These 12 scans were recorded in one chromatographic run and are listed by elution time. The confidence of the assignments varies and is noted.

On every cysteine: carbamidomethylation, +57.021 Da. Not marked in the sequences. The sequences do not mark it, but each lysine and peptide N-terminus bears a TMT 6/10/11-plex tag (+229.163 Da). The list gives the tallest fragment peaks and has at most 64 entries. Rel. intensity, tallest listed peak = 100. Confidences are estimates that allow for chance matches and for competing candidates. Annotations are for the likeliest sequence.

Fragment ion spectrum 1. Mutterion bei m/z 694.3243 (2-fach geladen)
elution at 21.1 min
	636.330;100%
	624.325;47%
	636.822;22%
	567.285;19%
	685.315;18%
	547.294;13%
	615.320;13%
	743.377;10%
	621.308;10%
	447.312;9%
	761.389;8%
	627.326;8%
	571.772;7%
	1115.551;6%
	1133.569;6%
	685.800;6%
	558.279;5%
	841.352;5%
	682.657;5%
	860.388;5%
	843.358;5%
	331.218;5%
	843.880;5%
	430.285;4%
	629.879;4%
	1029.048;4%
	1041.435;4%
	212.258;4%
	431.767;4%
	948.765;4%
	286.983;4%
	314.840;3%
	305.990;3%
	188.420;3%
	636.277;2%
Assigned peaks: 547.294 [y4] | 331.218 [b1] | 430.285 [b2] | 841.352 [b5] | 860.388 [y7-H3PO4] | 743.377 [b5-H3PO4] | 1115.551 [b8-H3PO4] | 558.279 [b8-H3PO4(2+)] | 685.315 [p-H2O(2+)] | 685.800 [p-NH3(2+)]
Proposed peptide: TVS(ph)EDRSER
Probability correct: 90%
Could also be: TVSEDRS(ph)ER (confidence 5%)
Mass error: -0.2 ppm | Backbone bonds with an ion: 3 of 8 | Organism: Plasmodium falciparum | Observed mass: 1386.634 Da

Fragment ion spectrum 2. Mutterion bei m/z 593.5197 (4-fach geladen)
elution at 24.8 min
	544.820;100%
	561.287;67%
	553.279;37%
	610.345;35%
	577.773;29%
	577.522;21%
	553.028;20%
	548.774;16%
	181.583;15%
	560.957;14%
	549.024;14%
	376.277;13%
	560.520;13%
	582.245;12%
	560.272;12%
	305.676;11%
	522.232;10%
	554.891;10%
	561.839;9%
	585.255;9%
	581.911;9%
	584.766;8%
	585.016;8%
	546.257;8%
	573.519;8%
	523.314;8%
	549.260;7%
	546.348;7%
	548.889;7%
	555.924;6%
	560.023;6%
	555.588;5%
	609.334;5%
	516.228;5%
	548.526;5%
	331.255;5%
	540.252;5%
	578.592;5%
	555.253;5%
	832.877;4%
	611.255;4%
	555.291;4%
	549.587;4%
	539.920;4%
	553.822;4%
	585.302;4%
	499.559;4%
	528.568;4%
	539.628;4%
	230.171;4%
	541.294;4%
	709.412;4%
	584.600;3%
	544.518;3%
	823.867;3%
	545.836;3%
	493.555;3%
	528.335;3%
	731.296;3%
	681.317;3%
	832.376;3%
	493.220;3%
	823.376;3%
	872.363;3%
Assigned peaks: 376.277 [y1] | 523.314 [y2] | 610.345 [y3] | 305.676 [y3(2+)] | 709.412 [y4] | 731.296 [b10(2+)] | 554.891 [b12(3+)] | 546.348 [y3-CH4SO] | 541.294 [b3-H3PO4] | 832.376 [b13-H3PO4(2+)] | 872.363 [b13-H2O(2+)] | 577.522 [p-CH4SO(4+)] | 230.171 [cleaved tag] | 577.773 [p-CH4SO(4+)+i] | 832.877 [b13-H3PO4(2+)+i]
Proposed peptide: NNT(ph)TEGNHM(ox)HNSVSM(ox)K
Probability correct: 35%
Could also be: NNTTEGNHM(ox)HNS(ph)VSM(ox)K (confidence 30%); NNTT(ph)EGNHM(ox)HNSVSM(ox)K (confidence 20%)
Organism: Plasmodium falciparum | Observed mass: 2370.050 Da

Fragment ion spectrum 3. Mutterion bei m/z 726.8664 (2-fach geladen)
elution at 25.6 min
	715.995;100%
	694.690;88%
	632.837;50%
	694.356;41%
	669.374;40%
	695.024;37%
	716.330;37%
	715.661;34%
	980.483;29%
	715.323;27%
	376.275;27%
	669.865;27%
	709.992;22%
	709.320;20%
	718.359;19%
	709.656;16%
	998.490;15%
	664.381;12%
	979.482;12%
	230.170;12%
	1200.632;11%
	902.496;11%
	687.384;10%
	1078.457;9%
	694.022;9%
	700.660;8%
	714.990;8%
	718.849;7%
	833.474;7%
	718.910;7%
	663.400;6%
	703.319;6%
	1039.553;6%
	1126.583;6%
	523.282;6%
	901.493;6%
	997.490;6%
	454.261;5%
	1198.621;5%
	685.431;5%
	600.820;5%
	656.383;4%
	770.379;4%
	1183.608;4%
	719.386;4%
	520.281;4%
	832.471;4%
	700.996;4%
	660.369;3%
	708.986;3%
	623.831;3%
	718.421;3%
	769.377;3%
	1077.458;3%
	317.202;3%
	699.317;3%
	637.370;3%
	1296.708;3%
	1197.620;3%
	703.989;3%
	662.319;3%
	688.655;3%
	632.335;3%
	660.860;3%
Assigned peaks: 376.275 [y1] | 719.386 [y4] | 832.471 [y5] | 317.202 [b1] | 454.261 [b2] | 1077.458 [b7] | 901.493 [y6-H3PO4] | 523.282 [b3-H3PO4] | 716.330 [b4-H2O] | 979.482 [b7-H3PO4] | 718.359 [p-NH3(2+)] | 230.170 [cleaved tag]
Proposed peptide: SHS(ph)LNNDK
Probability correct: 90%
Could also be: none found
Mass error: +0.5 ppm | Backbone bonds with an ion: 5 of 7 | Organism: Plasmodium falciparum | Observed mass: 1451.718 Da

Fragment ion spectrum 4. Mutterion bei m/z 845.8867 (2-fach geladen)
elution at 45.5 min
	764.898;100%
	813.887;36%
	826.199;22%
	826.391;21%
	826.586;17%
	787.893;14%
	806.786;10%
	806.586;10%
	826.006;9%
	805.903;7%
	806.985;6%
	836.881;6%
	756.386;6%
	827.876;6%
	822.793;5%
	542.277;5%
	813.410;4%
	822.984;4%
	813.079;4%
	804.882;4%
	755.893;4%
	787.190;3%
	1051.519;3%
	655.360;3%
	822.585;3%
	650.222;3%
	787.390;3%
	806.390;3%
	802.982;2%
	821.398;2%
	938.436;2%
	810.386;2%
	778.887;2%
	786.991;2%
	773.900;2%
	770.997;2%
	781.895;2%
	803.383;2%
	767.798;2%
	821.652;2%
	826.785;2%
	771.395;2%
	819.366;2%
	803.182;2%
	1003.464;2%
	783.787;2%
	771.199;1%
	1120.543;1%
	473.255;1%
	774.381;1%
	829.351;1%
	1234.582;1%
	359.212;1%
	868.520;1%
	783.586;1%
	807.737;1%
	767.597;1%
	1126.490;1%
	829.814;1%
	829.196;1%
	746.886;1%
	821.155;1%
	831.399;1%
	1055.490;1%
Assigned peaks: 938.436 [y8] | 1051.519 [y9] | 359.212 [b1] | 473.255 [b2] | 806.390 [y7-H2O] | 1120.543 [y10-H3PO4] | 1234.582 [y11-H3PO4] | 542.277 [b3-H3PO4] | 655.360 [b4-H3PO4] | 813.887 [p-CH4SO(2+)] | 836.881 [p-H2O(2+)]
Proposed peptide: ENS(ph)INSSTLM(ox)NR
Probability correct: 90%
Could also be: none found
Mass error: -0.4 ppm | Backbone bonds with an ion: 4 of 11 | Observed mass: 1689.759 Da

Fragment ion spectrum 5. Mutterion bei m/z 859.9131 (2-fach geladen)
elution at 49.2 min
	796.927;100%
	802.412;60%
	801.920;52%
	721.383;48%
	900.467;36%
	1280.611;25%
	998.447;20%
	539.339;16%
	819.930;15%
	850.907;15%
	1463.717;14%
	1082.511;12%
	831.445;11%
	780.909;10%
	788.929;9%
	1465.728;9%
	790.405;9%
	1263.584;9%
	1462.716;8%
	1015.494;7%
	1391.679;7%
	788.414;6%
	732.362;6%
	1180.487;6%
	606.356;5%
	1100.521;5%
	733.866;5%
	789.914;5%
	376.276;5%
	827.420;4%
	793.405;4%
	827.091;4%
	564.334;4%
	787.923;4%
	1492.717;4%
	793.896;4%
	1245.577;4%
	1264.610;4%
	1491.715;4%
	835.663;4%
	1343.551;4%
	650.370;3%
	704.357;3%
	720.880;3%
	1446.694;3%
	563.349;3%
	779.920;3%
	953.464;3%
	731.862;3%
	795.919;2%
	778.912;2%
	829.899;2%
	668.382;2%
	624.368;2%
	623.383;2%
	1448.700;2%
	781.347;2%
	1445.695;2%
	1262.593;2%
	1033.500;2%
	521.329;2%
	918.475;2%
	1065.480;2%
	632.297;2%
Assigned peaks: 376.276 [y1] | 539.339 [y2] | 668.382 [y3] | 831.445 [y4] | 998.447 [y5] | 606.356 [b3] | 721.383 [b4] | 1180.487 [b7] | 1343.551 [b8] | 521.329 [y2-H2O] | 650.370 [y3-H2O] | 900.467 [y5-H3PO4] | 1015.494 [y6-H3PO4] | 704.357 [b4-NH3] | 790.405 [b5-H3PO4] | 953.464 [b6-H3PO4] | 1082.511 [b7-H3PO4] | 1245.577 [b8-H3PO4] | 850.907 [p-H2O(2+)]
Proposed peptide: YGRDS(ph)YEYK
Probability correct: 99%
Could also be: none found
Mass error: -0.1 ppm | Backbone bonds with an ion: 6 of 8 | Organism: Plasmodium falciparum | Observed mass: 1717.812 Da

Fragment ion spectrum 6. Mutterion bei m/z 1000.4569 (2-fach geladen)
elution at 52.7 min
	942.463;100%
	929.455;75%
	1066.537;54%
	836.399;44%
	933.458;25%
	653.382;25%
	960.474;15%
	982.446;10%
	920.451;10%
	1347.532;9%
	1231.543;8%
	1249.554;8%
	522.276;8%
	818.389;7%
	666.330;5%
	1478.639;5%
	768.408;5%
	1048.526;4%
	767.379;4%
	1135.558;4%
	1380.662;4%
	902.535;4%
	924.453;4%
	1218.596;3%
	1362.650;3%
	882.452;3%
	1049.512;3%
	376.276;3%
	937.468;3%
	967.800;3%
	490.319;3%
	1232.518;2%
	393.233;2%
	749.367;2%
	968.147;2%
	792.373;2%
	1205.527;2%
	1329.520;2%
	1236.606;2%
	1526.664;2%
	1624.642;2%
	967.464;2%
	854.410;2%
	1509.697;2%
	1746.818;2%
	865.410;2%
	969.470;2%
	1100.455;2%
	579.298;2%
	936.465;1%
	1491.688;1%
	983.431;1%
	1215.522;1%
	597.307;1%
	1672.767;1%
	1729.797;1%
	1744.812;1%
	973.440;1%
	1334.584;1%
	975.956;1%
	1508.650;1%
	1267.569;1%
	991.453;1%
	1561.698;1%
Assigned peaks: 376.276 [y1] | 490.319 [y2] | 653.382 [y3] | 768.408 [y4] | 882.452 [y5] | 1066.537 [y7] | 1334.584 [y9] | 1478.639 [y11] | 393.233 [b1] | 522.276 [b2] | 579.298 [b3] | 666.330 [b4] | 767.379 [b5] | 1347.532 [b10] | 1624.642 [b12] | 1048.526 [y7-H2O] | 1049.512 [y7-NH3] | 1135.558 [y8-H3PO4] | 1215.522 [y8-H2O] | 1236.606 [y9-H3PO4] | 1380.662 [y11-H3PO4] | 1509.697 [y12-H3PO4] | 749.367 [b5-H2O] | 836.399 [b6-H3PO4] | 933.458 [b7-H3PO4] | 1100.455 [b8-H2O] | 1249.554 [b10-H3PO4] | 1329.520 [b10-H2O] | 1526.664 [b12-H3PO4] | 991.453 [p-H2O(2+)]
Proposed peptide: YEGSTS(ph)PSNDYNK
Probability correct: 99%
Could also be: none found
Mass error: +0.7 ppm | Backbone bonds with an ion: 11 of 12 | Organism: Plasmodium falciparum | Observed mass: 1998.899 Da

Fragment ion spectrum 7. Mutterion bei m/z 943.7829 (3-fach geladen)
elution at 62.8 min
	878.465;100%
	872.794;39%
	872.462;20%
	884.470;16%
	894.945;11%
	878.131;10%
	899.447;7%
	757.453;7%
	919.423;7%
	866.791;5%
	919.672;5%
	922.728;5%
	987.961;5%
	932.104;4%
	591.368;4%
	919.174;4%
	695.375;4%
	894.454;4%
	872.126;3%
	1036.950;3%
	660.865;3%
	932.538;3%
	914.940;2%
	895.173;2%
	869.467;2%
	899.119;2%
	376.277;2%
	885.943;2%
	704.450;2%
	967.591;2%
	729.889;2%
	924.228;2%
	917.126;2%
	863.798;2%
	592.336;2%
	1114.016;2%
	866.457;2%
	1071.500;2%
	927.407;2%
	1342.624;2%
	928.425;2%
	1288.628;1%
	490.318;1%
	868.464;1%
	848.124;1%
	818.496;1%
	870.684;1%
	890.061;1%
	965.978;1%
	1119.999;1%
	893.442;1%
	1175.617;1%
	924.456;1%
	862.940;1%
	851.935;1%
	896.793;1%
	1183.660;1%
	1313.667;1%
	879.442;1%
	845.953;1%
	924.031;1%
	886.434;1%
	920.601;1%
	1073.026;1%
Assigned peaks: 376.277 [y1] | 490.318 [y2] | 591.368 [y3] | 704.450 [y4] | 818.496 [y5] | 932.538 [y6] | 1175.617 [y8] | 1342.624 [y9] | 1036.950 [y15(2+)] | 757.453 [b5] | 967.591 [b7] | 1183.660 [b9] | 592.336 [b9(2+)] | 660.865 [b10(2+)] | 1119.999 [b17(2+)] | 987.961 [y15-H3PO4(2+)] | 695.375 [b11-H3PO4(2+)]
Proposed peptide: SRNGLPLSEHS(ph)S(ph)NENNITNK
Probability correct: 90%
Could also be: none found
Mass error: +0.3 ppm | Backbone bonds with an ion: 12 of 19 | Organism: Plasmodium falciparum | Observed mass: 2828.327 Da

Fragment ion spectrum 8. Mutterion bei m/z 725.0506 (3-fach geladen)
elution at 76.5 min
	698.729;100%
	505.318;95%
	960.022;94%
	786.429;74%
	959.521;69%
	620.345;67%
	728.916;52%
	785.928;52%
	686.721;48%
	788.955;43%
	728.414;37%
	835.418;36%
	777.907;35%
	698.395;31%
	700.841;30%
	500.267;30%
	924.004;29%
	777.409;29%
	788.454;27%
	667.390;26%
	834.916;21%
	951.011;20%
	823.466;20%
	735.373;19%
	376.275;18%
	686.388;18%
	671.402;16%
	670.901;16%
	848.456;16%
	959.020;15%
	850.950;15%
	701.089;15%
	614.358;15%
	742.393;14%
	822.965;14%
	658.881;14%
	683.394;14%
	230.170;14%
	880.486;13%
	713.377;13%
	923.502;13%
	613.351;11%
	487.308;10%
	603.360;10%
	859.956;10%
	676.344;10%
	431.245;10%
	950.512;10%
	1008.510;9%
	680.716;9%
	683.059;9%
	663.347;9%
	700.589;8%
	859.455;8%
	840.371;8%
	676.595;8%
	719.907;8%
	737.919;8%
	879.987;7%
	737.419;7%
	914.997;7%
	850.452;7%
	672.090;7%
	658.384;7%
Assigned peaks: 376.275 [y1] | 505.318 [y2] | 620.345 [y3] | 735.373 [y4] | 848.456 [y5] | 603.360 [y6(2+)] | 667.390 [y7(2+)] | 788.454 [y9(2+)] | 431.245 [b2] | 840.371 [b5] | 663.347 [b7(2+)] | 777.409 [b9(2+)] | 834.916 [b10(2+)] | 487.308 [y2-H2O] | 658.384 [y7-H2O(2+)] | 658.881 [y7-NH3(2+)] | 822.965 [y10-H3PO4(2+)] | 879.987 [y11-H3PO4(2+)] | 500.267 [b3-H3PO4] | 613.351 [b4-H3PO4] | 742.393 [b5-H3PO4] | 614.358 [b7-H3PO4(2+)] | 670.901 [b8-H3PO4(2+)] | 728.414 [b9-H3PO4(2+)] | 785.928 [b10-H3PO4(2+)] | 850.452 [b11-H3PO4(2+)] | 230.170 [cleaved tag] | 671.402 [b8-H3PO4(2+)+i] | 728.916 [b9-H3PO4(2+)+i] | 777.907 [b9(2+)+i] | 786.429 [b10-H3PO4(2+)+i] | 788.955 [y9(2+)+i] | 823.466 [y10-H3PO4(2+)+i] | 835.418 [b10(2+)+i] | 880.486 [y11-H3PO4(2+)+i]
Proposed peptide: SNS(ph)IEQKLDDEK
Probability correct: 98%
Could also be: none found
Mass error: +0.7 ppm | Backbone bonds with an ion: 9 of 11 | Organism: Plasmodium falciparum | Observed mass: 2172.130 Da

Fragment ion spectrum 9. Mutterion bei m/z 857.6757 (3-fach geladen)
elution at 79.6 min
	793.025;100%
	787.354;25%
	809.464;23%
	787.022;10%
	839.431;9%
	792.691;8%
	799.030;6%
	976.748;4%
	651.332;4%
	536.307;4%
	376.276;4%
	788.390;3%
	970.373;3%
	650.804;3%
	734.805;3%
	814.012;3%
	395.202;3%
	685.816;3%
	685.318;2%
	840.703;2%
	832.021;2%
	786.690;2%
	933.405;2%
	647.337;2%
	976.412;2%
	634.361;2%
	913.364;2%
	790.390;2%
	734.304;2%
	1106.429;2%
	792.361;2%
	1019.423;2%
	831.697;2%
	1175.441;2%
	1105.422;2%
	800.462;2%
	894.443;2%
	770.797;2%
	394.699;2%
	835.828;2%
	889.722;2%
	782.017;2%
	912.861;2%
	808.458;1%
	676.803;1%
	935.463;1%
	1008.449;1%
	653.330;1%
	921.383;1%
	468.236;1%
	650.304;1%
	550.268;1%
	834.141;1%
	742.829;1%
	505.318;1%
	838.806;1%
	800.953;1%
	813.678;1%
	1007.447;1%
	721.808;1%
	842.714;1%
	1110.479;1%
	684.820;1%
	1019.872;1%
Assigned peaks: 376.276 [y1] | 536.307 [y2] | 651.332 [y3] | 788.390 [y4] | 394.699 [y4(2+)] | 935.463 [y5] | 468.236 [y5(2+)] | 650.304 [y8(2+)] | 1105.422 [b7] | 684.820 [y9-H3PO4(2+)] | 647.337 [b4-H3PO4] | 1007.447 [b7-H3PO4] | 1008.449 [b7-H3PO4+i] | 1106.429 [b7+i]
Proposed peptide: GQYS(ph)NMDS(ph)SNYFHDCK
Probability correct: 70%
Could also be: GQYS(ph)NMDSS(ph)NYFHDCK (confidence 15%)
Organism: Plasmodium falciparum | Observed mass: 2570.005 Da

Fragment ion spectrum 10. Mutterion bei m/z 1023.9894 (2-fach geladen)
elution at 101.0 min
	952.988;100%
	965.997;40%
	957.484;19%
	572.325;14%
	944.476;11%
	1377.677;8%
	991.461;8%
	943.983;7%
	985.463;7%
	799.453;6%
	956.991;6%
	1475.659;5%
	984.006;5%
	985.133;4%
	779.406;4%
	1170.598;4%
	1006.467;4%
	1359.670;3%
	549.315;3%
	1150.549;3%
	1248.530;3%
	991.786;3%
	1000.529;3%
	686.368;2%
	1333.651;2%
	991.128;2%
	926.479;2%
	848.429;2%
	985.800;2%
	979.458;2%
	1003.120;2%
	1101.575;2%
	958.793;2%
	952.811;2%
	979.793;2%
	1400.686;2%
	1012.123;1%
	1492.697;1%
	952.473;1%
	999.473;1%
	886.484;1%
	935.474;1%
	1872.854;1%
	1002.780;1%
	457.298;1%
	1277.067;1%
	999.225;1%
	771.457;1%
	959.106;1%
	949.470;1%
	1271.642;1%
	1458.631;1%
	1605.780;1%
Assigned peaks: 549.315 [y4] | 779.406 [y6] | 1248.530 [y10] | 1475.659 [y12] | 457.298 [b2] | 572.325 [b3] | 686.368 [b4] | 799.453 [b5] | 886.484 [b6] | 1000.529 [b7] | 1101.575 [b8] | 1872.854 [b14] | 848.429 [y7-H3PO4] | 949.470 [y8-H3PO4] | 1150.549 [y10-H3PO4] | 1377.677 [y12-H3PO4] | 1458.631 [y12-NH3] | 1492.697 [y13-H3PO4] | 1605.780 [y14-H3PO4] | 1170.598 [b9-H3PO4] | 1271.642 [b10-H3PO4] | 1400.686 [b11-H3PO4] | 771.457 [a5]
Proposed peptide: NLDNISNTS(ph)TENFLR
Probability correct: 98%
Could also be: none found
Mass error: +1.0 ppm | Backbone bonds with an ion: 10 of 14 | Organism: Plasmodium falciparum | Observed mass: 2045.964 Da

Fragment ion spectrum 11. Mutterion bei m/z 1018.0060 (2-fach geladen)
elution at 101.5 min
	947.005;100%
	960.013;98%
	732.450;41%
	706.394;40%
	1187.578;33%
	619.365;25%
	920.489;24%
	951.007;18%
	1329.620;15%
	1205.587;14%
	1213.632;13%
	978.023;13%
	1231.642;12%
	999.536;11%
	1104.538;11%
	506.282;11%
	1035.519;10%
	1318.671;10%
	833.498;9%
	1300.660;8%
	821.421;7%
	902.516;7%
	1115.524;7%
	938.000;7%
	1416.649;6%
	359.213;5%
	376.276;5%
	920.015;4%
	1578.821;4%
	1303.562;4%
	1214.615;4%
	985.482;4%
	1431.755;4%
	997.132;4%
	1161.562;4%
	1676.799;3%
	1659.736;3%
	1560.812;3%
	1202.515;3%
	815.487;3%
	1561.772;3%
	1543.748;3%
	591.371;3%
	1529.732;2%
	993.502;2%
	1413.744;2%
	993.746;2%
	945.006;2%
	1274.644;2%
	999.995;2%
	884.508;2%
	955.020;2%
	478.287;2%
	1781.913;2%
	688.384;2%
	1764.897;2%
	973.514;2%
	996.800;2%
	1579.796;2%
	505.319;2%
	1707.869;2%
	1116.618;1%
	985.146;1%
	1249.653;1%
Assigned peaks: 376.276 [y1] | 505.319 [y2] | 706.394 [y4] | 821.421 [y5] | 920.489 [y6] | 1035.519 [y7] | 1202.515 [y8] | 1303.562 [y9] | 1529.732 [y11] | 1676.799 [y12] | 359.213 [b1] | 506.282 [b2] | 619.365 [b3] | 732.450 [b4] | 833.498 [b5] | 1115.524 [b7] | 1329.620 [b9] | 1416.649 [b10] | 1659.736 [b12] | 688.384 [y4-H2O] | 1104.538 [y8-H3PO4] | 1205.587 [y9-H3PO4] | 1431.755 [y11-H3PO4] | 1578.821 [y12-H3PO4] | 815.487 [b5-H2O] | 902.516 [b6-H3PO4] | 1116.618 [b8-H3PO4] | 1231.642 [b9-H3PO4] | 1318.671 [b10-H3PO4] | 1561.772 [b12-H3PO4] | 478.287 [a2] | 591.371 [a3]
Proposed peptide: EFIITS(ph)DVDSNEK
Probability correct: 99%
Could also be: none found
Mass error: +0.5 ppm | Backbone bonds with an ion: 12 of 12 | Organism: Plasmodium falciparum | Observed mass: 2033.997 Da

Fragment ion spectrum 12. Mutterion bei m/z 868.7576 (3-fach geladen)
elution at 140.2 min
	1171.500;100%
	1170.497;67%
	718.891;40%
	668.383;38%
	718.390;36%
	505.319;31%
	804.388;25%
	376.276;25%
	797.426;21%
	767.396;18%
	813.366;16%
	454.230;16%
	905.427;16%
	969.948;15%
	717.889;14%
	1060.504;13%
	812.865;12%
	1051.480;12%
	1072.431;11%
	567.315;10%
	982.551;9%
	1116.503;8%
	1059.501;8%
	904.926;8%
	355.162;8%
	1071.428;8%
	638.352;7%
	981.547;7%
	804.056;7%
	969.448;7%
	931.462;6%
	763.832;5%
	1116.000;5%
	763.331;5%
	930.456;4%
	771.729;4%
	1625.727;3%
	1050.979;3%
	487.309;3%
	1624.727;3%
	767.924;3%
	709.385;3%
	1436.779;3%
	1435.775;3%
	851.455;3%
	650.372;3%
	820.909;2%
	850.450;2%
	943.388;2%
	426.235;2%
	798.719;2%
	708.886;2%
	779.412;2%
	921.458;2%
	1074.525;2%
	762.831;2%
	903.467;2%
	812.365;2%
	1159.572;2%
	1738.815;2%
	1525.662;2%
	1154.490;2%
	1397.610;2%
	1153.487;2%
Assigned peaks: 376.276 [y1] | 505.319 [y2] | 668.383 [y3] | 797.426 [y4] | 981.547 [y6] | 717.889 [y10(2+)] | 1071.428 [b7] | 1170.497 [b8] | 487.309 [y2-H2O] | 650.372 [y3-H2O] | 779.412 [y4-H2O] | 850.450 [y5-H2O] | 708.886 [y10-H2O(2+)] | 355.162 [int(PQE)] | 454.230 [int(EVPQ)] | 567.315 [int(PQEVL)] | 638.352 [int(PQEVLA)] | 709.385 [y10-H2O(2+)+i]
Proposed peptide: MLDS(ph)DAEVPQEVLAEYEK
Probability correct: 90%
Could also be: none found
Mass error: +1.0 ppm | Backbone bonds with an ion: 7 of 17 | Organism: Plasmodium falciparum | Observed mass: 2603.251 Da

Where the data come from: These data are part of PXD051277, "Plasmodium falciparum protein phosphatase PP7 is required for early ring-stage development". organism=Plasmodium falciparum 3D7. Proteins were cut into peptides with trypsin. Fragmentation by CID; spectra measured on Orbitrap Eclipse.